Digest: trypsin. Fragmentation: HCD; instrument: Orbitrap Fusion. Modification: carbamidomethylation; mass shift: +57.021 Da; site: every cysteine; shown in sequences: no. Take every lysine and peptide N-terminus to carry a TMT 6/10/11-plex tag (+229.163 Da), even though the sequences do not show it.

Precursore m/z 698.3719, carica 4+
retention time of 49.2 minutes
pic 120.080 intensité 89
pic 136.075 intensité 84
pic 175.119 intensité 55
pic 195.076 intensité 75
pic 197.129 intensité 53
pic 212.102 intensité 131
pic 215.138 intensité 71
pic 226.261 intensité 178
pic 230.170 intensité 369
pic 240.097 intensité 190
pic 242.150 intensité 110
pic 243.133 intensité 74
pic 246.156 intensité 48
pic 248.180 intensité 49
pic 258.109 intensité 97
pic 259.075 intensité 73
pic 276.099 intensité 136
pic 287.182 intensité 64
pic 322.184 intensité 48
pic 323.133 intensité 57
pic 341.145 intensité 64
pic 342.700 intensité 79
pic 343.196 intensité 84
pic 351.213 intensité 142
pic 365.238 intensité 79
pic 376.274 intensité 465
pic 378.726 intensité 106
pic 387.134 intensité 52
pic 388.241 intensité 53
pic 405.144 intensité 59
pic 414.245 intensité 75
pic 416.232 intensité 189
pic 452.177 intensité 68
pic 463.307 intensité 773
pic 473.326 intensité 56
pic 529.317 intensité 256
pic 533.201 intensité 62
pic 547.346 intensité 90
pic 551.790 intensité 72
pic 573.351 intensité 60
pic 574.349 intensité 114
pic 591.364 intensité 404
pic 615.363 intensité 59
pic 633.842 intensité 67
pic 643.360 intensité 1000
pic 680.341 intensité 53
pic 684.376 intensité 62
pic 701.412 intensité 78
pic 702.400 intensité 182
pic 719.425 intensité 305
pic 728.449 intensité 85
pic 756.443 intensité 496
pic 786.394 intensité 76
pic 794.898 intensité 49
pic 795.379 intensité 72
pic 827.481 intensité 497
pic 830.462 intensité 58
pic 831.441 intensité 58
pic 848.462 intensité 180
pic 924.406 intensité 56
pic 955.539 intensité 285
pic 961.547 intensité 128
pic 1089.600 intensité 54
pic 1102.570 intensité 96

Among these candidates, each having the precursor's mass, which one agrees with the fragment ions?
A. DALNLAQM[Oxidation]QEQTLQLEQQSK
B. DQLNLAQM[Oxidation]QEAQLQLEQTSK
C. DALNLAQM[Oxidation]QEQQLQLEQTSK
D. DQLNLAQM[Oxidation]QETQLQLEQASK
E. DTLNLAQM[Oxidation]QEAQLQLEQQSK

Choose A, DALNLAQM[Oxidation]QEQTLQLEQQSK.

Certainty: 0.99
Assigned peaks: 643.36 -> b4, 463.31 -> y2, 827.48 -> b6, 756.44 -> b5, 376.27 -> y1, 591.36 -> y3, 230.17 -> whole tag, 719.43 -> y4, 955.54 -> b7, 529.32 -> b3, 240.10 -> internal QE-H2O, 416.23 -> b2, 702.40 -> y4-NH3, 848.46 -> y5, 351.21 -> y4-H2O(2+), 276.10 -> internal QM[Oxidation], 961.55 -> y6, 242.15 -> internal LQ, 258.11 -> internal QE, 1102.57 -> b8, 728.45 -> a5, 343.20 -> internal QTL, 701.41 -> y4-H2O, 243.13 -> internal LE, 215.14 -> internal TL, 287.18 -> y3-H2O(2+), 533.20 -> internal QM[Oxidation]QE, 573.35 -> y3-H2O, 405.14 -> internal M[Oxidation]QE, 615.36 -> a4, 831.44 -> y5-NH3, 830.46 -> y5-H2O, 1089.60 -> y7, 388.24 -> a2, 197.13 -> internal TL-H2O, 387.13 -> internal M[Oxidation]QE-H2O